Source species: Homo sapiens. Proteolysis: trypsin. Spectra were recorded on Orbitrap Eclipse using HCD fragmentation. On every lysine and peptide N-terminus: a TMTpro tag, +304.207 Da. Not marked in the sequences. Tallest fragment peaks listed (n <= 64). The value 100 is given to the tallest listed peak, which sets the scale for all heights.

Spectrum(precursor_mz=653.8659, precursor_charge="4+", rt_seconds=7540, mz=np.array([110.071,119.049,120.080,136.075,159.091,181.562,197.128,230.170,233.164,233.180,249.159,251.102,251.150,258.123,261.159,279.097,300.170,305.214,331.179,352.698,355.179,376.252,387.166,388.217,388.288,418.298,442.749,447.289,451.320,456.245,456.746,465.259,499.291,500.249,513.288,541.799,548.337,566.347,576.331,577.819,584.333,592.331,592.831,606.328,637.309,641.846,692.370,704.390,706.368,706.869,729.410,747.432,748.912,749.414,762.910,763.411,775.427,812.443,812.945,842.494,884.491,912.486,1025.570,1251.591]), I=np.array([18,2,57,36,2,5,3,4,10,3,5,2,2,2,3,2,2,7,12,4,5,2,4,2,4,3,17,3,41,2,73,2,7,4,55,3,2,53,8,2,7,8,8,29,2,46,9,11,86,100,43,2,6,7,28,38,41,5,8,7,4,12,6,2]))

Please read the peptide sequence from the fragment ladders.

Precursor (4+) at m/z 653.8659: neutral mass 2611.434 Da.

y ladder (C-terminus first), start = water + proton (19.018):
y1 451.320: +432.302 = K(+304.21)
y2 566.347: +115.027 = D
y3 729.410: +163.063 = Y
y4 842.494: +113.084 = L/I
End of the y ladder to MH+: 1769.95 = a gap, left open

The b ions, taken from the N-terminus, build up from a proton (1.007):
b1 376.252: +375.245 = A with the terminal +304.21
b2 447.289: +71.037 = A
b3 576.331: +129.042 = E
b4 704.390: +128.059 = Q
b5 775.427: +71.037 = A
b6 912.486: +137.059 = H
b7 1025.570: +113.084 = L/I

Across the two ladders, b 1025.570 to the complement of y 842.494: 745.39 = a gap, left open

These steps get as far as AAEQAHL[gap 745.39]LYDK, leaving the gaps open. L stands for leucine or isoleucine, which have the same mass.

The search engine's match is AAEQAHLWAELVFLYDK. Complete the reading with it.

Gap 745.39 -> WAELVF (745.380)
Peptide mass: 2611.430 Da (calculated).

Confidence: almost certain
Marked peaks:
110.071  immonium H
120.080  immonium F
136.075  immonium Y
159.091  immonium W
233.164  int FL-CO
251.102  int YD-CO
251.150  int HL
258.123  int WA
261.159  int FL
279.097  int YD
300.170  int LW
305.214  tag ion
376.252  b1
387.166  int WAE
447.289  b2
451.320  y1
456.746  b6++
500.249  int LWAE
513.288  b7++
548.337  a3
566.347  y2
576.331  b3
606.328  b8++
641.846  b9++
704.390  b4
706.368  b10++
706.869  b10++ isotope
729.410  y3
747.432  a5
762.910  b11++
763.411  b11++ isotope
775.427  b5
812.443  b12++
812.945  b12++ isotope
842.494  y4
884.491  a6
912.486  b6
1025.570  b7